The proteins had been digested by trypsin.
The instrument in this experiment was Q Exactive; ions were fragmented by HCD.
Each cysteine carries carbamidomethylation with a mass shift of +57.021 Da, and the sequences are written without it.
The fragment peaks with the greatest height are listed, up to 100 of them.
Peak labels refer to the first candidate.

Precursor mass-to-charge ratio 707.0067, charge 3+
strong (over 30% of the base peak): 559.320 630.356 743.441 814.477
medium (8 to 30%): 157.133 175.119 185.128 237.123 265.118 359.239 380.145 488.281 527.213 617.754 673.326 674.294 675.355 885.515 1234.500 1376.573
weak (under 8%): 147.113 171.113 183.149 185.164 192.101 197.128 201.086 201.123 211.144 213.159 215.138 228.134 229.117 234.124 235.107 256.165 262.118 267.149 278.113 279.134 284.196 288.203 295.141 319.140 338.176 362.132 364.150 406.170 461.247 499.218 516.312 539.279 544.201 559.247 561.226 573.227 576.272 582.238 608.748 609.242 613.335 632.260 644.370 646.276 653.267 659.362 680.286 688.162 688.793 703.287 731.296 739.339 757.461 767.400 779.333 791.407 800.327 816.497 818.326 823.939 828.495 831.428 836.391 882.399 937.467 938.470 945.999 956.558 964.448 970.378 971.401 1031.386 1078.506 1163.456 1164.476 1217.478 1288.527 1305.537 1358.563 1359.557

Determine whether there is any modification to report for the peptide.
No reportable modification.

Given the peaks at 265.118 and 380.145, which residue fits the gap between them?
Observed 115.027, residue mass 115.027, matched to aspartate (D).

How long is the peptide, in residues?
Number of residues: 21.

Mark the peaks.
157.133 int(AI-CO), 175.119 y(1), 185.128 int(AI), 201.086 int(AE), 237.123 a(2), 256.165 int(AAI), 265.118 b(2), 267.149 int(FF-CO), 288.203 y(2), 295.141 int(FF), 359.239 y(3), 362.132 b(3)-H2O, 364.150 int(TDF), 380.145 b(3), 488.281 y(4), 499.218 a(4), 527.213 b(4), 559.320 y(5), 613.335 y(6)-NH3, 630.356 y(6), 731.296 b(6), 743.441 y(7), 800.327 b(7)-H2O, 814.477 y(8), 885.515 y(9), 956.558 y(10), 1163.456 b(11), 1217.478 b(12)-NH3, 1234.500 b(12), 1305.537 b(13), 1358.563 b(14)-H2O, 1359.557 b(14)-NH3, 1376.573 b(14)

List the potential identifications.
{"YTDFFGSSGSNAAAIAAEALR": "very high, 99%"}

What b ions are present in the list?
b2, b3, b4, b6, b11, b12, b13 and b14.

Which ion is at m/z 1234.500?
m/z 1234.500 corresponds to b(12), i.e. the first 12 residues (YTDFFGSSGSNA), charge 1+.

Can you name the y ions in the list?
y1, y2, y3, y4, y5, y6, y7, y8, y9 and y10.